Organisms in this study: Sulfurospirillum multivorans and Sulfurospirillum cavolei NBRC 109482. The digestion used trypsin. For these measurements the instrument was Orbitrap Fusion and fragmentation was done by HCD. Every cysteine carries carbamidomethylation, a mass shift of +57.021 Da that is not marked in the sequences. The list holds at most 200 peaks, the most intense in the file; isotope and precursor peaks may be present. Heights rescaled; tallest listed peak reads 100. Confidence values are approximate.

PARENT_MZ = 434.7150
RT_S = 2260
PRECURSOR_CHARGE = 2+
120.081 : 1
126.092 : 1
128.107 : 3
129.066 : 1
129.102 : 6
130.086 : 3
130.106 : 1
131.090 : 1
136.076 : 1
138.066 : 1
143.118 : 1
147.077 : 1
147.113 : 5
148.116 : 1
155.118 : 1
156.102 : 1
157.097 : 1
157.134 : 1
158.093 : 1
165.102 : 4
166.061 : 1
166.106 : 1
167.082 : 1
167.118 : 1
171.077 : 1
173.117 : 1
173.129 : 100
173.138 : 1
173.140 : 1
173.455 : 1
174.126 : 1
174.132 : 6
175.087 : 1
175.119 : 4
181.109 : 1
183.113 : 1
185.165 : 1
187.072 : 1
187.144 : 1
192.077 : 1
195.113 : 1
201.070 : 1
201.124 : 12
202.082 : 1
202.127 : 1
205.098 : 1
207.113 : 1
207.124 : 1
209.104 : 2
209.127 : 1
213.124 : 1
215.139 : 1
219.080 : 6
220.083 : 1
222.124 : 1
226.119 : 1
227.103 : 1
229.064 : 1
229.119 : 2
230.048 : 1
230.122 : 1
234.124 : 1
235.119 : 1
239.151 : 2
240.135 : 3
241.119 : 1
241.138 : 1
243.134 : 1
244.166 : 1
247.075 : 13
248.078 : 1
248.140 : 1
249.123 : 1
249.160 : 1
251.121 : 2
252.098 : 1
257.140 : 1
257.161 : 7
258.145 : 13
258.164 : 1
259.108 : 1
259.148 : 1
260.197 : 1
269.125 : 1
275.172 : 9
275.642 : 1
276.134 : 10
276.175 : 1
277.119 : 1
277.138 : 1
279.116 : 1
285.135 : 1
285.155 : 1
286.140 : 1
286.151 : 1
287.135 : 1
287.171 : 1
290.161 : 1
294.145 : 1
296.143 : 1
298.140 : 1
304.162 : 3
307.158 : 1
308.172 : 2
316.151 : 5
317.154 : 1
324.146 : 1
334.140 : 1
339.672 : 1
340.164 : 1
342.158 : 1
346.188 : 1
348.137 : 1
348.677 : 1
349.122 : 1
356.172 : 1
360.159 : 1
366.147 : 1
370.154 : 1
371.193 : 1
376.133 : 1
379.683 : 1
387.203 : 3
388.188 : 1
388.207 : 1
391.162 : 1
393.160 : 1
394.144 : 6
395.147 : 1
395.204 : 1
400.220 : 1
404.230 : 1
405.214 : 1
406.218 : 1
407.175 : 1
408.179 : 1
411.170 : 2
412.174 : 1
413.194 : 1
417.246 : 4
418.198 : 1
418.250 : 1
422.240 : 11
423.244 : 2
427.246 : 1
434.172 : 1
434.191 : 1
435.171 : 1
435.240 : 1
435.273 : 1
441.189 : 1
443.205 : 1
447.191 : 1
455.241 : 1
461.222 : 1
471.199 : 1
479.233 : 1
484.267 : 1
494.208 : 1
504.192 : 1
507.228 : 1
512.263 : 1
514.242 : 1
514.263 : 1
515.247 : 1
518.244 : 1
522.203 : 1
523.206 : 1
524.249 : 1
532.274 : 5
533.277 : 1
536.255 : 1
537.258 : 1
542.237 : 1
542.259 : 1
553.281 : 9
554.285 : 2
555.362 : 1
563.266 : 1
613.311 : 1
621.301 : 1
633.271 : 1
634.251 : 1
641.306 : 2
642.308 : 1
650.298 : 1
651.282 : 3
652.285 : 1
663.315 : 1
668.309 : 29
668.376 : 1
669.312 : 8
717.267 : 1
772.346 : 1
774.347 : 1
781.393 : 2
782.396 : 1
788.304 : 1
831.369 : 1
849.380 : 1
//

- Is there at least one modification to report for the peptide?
  Nope.

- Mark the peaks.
  y1 = 147.113, y2 = 275.172, y3 = 422.240, y4 = 553.281, y5 = 668.309, y6 = 781.393, b2 = 201.124, b3 = 316.151, b4 = 447.191, y1-H2O = 129.102, y1-NH3 = 130.086, y2-H2O = 257.161, y2-NH3 = 258.145, y3-H2O = 404.230, y3-NH3 = 405.214, y4-NH3 = 536.255, y5-H2O = 650.298, y5-NH3 = 651.282, b2-H2O = 183.113, b3-H2O = 298.140, a2 = 173.129, int DM-CO = 219.080, int LD = 229.119, int DM = 247.075, int FQ-CO = 248.140, int MF-CO = 251.121, int FQ = 276.134, int MF = 279.116, int LDM = 360.159, int DMF = 394.144, int MFQ = 407.175, int LDMF = 507.228, int DMFQ = 522.203, F immonium = 120.081, y1-H2O isotope = 130.106, y1-NH3 isotope = 131.090, y1 isotope = 148.116, b2 isotope = 202.127, int DM-CO isotope = 220.083, int LD isotope = 230.122, int DM isotope = 248.078, y2-H2O isotope = 258.164, y2-NH3 isotope = 259.148, y2 isotope = 276.175, int FQ isotope = 277.138, b3 isotope = 317.154, int DMF isotope = 395.147, y3-NH3 isotope = 406.218, int MFQ isotope = 408.179, y3 isotope = 423.244, int DMFQ isotope = 523.206, y4-NH3 isotope = 537.258, y4 isotope = 554.285, y5-NH3 isotope = 652.285, y5 isotope = 669.312, y6 isotope = 782.396

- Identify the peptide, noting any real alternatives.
  SLDMFQK (firm)

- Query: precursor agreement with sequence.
  Theory gives m/z 434.7153; the error is then -0.7 ppm.

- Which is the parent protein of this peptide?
  Iron-sulfur cluster carrier protein (SMUL_2402, A0AA86AQ77, Sulfurospirillum multivorans), residues 251 to 257.

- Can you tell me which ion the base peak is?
  Identity of m/z 173.129: a2 - the first 2 residues (SL), charge 1+, minus CO.

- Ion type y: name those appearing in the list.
  y1, y2, y3, y4, y5 and y6.